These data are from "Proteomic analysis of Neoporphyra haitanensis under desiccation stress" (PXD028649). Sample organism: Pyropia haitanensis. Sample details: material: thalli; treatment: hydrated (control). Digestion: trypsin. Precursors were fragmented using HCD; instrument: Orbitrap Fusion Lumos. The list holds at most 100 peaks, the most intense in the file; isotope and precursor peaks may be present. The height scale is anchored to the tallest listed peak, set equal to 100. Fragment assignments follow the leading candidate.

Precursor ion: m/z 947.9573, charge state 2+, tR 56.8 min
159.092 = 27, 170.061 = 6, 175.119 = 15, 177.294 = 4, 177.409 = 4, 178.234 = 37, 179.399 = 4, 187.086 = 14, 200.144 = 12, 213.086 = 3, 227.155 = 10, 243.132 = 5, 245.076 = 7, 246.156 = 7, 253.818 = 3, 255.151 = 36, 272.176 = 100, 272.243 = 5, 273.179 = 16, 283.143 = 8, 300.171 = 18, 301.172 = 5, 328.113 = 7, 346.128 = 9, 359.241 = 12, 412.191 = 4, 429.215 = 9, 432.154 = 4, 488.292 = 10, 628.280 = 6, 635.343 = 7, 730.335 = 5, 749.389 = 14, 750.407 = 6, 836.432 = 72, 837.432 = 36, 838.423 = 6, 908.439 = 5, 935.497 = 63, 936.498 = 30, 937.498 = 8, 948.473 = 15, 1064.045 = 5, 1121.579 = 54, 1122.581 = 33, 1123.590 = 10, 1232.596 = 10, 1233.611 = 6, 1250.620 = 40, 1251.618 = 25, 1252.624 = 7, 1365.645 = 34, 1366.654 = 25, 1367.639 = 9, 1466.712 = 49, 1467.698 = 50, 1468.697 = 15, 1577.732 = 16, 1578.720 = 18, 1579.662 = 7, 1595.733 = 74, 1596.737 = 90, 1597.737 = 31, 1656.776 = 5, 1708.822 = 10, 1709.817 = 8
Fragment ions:
175.119,y1
246.156,y2
359.241,y3
488.292,y4
635.343,y5
749.389,y6
836.432,y7
935.497,y8
1121.579,y9
1250.620,y10
1365.645,y11
1466.712,y12
1595.733,y13
1708.822,y14
300.171,b2
429.215,b3
1232.596,y10-H2O
1577.732,y13-H2O
1578.720,y13-NH3
272.176,a2
245.076,DE internal
159.092,imm. W
273.179,a2 M+1
301.172,b2 M+1
837.432,y7 M+1
936.498,y8 M+1
937.498,y8 M+2
1122.581,y9 M+1
1123.590,y9 M+2
1251.618,y10 M+1
1252.624,y10 M+2
1366.654,y11 M+1
1596.737,y13 M+1
1597.737,y13 M+2
1709.817,y14 M+1
Top hit: WIETDEWVSNFELAR
Assignment confidence: 0.99
Elemental formula: C87H123N21O27
Calculated mass: 1893.8897 Da
Error: +5.4 ppm
Intensity explained: 76%
Bond coverage: 14 of 14
Stretches of unproven order: none